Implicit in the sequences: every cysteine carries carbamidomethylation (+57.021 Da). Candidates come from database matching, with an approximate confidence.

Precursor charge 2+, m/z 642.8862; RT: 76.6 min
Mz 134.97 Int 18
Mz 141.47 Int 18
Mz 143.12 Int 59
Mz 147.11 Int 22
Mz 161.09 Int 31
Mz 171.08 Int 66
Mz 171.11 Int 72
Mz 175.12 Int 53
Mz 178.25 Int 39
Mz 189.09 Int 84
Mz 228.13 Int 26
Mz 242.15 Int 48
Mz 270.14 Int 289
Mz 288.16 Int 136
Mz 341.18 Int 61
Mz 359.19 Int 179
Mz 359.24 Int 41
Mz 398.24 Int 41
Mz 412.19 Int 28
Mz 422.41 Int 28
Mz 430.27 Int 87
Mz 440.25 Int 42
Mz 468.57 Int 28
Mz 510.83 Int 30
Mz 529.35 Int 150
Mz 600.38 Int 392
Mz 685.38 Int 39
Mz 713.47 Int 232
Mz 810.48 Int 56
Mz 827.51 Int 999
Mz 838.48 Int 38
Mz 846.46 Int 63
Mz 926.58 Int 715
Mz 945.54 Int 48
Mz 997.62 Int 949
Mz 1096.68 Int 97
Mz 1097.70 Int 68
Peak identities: internal VA-CO 143.12, a2 161.09, b2-H2O 171.08, internal VA 171.11, y1 175.12, b2 189.09, internal NL 228.13, internal AVA 242.15, b3-H2O 270.14, b3 288.16, b4-H2O 341.18, b4 359.19, y3 359.24, internal AVNL 398.24, y4 430.27, b5-H2O 440.25, y5 529.35, y6 600.38, b7 685.38, y7 713.47, y8-NH3 810.48, y8 827.51, y9 926.58, y10 997.62, y11 1096.68
Likeliest peptide: STVAVNLAVALAR
Confidence: confident, 99%
Other possibilities: none
Mods: none

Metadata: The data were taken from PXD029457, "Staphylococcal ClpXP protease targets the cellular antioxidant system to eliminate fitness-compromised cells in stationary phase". Organism: Staphylococcus aureus. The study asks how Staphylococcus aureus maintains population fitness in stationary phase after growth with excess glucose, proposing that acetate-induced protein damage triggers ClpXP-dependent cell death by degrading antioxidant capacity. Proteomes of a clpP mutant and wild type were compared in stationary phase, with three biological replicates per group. Proteins were cut into peptides with trypsin. Instrument of acquisition: Orbitrap Fusion Lumos.